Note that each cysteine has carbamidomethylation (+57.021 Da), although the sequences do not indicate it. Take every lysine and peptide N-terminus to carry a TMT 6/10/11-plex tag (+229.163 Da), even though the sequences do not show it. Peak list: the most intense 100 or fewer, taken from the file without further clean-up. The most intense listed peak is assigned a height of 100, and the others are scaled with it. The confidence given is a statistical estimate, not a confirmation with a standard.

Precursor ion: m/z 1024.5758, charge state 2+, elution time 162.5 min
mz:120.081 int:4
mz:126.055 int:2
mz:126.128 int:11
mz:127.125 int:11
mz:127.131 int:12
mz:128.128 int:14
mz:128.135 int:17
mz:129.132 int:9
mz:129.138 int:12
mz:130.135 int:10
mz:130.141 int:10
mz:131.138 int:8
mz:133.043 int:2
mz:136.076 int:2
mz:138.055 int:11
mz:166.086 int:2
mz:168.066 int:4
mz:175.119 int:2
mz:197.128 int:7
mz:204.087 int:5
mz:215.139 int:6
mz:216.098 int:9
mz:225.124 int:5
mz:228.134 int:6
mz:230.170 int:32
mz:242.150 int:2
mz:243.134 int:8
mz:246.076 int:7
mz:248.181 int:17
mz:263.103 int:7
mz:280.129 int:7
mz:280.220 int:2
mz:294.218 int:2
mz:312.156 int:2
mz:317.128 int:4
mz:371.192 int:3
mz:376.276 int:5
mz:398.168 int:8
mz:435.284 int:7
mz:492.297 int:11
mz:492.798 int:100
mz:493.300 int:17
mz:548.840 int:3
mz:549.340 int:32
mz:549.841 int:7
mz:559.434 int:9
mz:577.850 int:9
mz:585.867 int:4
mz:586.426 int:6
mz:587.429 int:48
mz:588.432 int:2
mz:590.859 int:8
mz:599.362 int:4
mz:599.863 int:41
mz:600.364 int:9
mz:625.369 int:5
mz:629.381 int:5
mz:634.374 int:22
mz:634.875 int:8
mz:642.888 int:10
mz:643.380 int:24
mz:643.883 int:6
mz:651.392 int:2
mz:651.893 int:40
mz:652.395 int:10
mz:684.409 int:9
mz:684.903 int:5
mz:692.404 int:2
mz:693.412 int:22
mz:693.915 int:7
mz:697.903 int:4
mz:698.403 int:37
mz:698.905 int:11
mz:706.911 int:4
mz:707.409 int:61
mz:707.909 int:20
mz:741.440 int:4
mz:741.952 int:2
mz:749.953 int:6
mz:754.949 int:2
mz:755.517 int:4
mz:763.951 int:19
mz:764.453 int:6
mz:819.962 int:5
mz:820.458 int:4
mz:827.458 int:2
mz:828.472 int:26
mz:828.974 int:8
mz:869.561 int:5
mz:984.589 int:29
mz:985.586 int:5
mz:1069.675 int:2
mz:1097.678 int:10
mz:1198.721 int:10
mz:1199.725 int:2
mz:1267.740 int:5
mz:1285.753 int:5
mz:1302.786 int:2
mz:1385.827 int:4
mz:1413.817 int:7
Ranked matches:
1. KPANDITSQLEINF - 99%
Mods: only the fixed ones; Theoretical neutral mass: 2047.1356 Da; Share of listed intensity explained: 62%; Precursor neutral mass: 2047.137 Da; Residues the ladder does not order: P2-A3
Peaks accounted for:
- immonium F, 120.08
- reporter, 126.13
- reporter, 127.13
- reporter, 127.13
- reporter, 128.13
- reporter, 128.14
- reporter, 129.13
- reporter, 129.14
- reporter, 130.14
- reporter, 130.14
- reporter, 131.14
- y1, 166.09
- internal IT-18, 197.13
- internal IT, 215.14
- internal SQ, 216.10
- internal LE-18, 225.12
- internal IN, 228.13
- whole tag, 230.17
- internal QL, 242.15
- internal LE, 243.13
- y2-17, 263.10
- y2, 280.13
- internal QLE, 371.19
- internal PAND, 398.17
- a1, 559.43
- b1, 587.43
- b1 isotope, 588.43
- b7-18^2, 590.86
- b7^2, 599.86
- b7^2 isotope, 600.36
- b8-18^2, 634.37
- b8-18^2 isotope, 634.88
- b8^2, 643.38
- b8^2 isotope, 643.88
- b9-18^2, 698.40
- b9-18^2 isotope, 698.91
- b9^2, 707.41
- b9^2 isotope, 707.91
- b10-18^2, 754.95
- b3, 755.52
- b10^2, 763.95
- b10^2 isotope, 764.45
- b11-17^2, 819.96
- b11-17^2 isotope, 820.46
- b11^2, 828.47
- b11^2 isotope, 828.97
- b4, 869.56
- b5, 984.59
- b5 isotope, 985.59
- a6, 1069.68
- b6, 1097.68
- b7, 1198.72
- b7 isotope, 1199.73
- b8-18, 1267.74
- b8, 1285.75
- b9, 1413.82

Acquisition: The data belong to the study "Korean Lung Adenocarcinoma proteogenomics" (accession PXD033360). This one is from Homo sapiens. Sample conditions: material: lung tissue; clinical group: never-smoker lung adenocarcinoma without EGFR or ALK alteration; extract: tryptic peptides, high-pH reversed-phase fraction, global proteome; fraction: 1. Proteolysis: trypsin. MS2 spectra: HCD, acquired on Q Exactive.